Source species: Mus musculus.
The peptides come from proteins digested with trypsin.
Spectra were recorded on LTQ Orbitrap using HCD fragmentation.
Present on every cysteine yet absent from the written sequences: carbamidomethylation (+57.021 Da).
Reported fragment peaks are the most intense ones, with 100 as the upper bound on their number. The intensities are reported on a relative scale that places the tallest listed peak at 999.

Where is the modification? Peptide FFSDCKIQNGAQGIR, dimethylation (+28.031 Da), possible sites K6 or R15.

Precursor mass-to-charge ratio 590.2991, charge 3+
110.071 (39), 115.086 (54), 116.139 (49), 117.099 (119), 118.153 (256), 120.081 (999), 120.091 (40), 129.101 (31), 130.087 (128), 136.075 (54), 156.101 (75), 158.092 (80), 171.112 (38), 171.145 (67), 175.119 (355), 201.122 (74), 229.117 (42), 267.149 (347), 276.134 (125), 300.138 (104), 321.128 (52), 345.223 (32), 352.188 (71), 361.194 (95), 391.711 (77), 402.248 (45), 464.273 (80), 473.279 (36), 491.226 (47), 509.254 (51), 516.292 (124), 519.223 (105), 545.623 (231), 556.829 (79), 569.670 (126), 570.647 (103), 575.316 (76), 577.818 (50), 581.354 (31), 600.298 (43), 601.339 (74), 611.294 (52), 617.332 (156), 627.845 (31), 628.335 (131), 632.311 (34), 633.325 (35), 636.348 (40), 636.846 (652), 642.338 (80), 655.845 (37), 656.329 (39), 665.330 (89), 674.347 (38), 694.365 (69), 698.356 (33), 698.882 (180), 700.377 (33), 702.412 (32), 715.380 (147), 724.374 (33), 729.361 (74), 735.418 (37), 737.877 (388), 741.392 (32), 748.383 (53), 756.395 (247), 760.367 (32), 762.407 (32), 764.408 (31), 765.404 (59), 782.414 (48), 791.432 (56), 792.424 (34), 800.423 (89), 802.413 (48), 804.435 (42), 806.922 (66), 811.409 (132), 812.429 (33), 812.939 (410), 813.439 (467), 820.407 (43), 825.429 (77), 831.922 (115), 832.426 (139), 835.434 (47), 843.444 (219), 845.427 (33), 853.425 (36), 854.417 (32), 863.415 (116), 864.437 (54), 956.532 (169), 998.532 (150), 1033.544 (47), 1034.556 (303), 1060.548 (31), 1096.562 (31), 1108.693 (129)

Evidence: y1 at 175.119, y8 at 843.444 and y9 at 956.532. Fits K6. Does not fit R15. The position is K6, as in FFSDCK(me2)IQNGAQGIR.

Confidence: probable
Fragment assignments: 120.081 imm F; 158.092 y1-NH3; 175.119 y1; 267.149 a2; 345.223 y3; 473.279 y4; 519.223 int. SDCK(me2); 556.829 y10^2; 601.339 y6; 628.335 y11-NH3^2; 636.846 y11^2; 694.365 y12^2; 698.356 y7-NH3; 715.380 y7; 729.361 y13-NH3^2; 737.877 y13^2; 802.413 y14-H2O^2; 811.409 y14^2; 843.444 y8; 956.532 y9